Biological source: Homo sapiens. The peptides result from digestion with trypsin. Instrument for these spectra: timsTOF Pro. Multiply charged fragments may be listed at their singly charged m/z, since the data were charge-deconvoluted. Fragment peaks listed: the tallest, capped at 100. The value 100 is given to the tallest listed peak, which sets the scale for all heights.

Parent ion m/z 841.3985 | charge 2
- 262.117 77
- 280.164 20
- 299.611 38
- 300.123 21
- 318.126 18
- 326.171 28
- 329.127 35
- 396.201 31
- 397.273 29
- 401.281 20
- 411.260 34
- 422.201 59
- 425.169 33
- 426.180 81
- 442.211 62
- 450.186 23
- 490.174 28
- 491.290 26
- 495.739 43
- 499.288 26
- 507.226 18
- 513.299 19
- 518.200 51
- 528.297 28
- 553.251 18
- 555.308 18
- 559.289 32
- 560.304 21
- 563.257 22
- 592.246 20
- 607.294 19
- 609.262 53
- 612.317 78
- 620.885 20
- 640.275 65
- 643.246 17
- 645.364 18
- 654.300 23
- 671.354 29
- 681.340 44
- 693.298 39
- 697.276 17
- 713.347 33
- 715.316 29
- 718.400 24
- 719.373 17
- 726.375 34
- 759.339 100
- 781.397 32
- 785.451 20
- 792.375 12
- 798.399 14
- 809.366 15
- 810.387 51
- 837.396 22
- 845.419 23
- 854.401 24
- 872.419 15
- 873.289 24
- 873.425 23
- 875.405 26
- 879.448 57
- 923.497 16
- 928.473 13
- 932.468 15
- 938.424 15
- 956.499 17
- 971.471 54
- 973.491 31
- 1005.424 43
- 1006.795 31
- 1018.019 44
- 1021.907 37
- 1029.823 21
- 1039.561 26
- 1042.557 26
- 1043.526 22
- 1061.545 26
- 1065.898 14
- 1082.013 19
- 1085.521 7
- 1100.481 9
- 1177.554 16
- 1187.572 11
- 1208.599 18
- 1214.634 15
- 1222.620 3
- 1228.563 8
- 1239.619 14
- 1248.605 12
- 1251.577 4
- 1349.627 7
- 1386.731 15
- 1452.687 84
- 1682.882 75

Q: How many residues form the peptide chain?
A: The peptide has 15 residues.

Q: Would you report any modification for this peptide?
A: Yes; carbamidomethylation on C6.

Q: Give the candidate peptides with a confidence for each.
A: {"LTESPC[Carbamidomethyl]ALVASQYGW": "high, 99%"}

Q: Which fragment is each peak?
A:
759.339 b7
262.117 y2
640.275 y5
971.471 b9
810.387 y7
693.298 y6-H2O
326.171 b3-H2O
854.401 b8-H2O
553.251 y4
872.419 b8
1239.619 b12-H2O
792.375 y7-H2O
1251.577 y11

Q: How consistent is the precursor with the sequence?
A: theoretical_mz=841.3982; error=+0.4 ppm.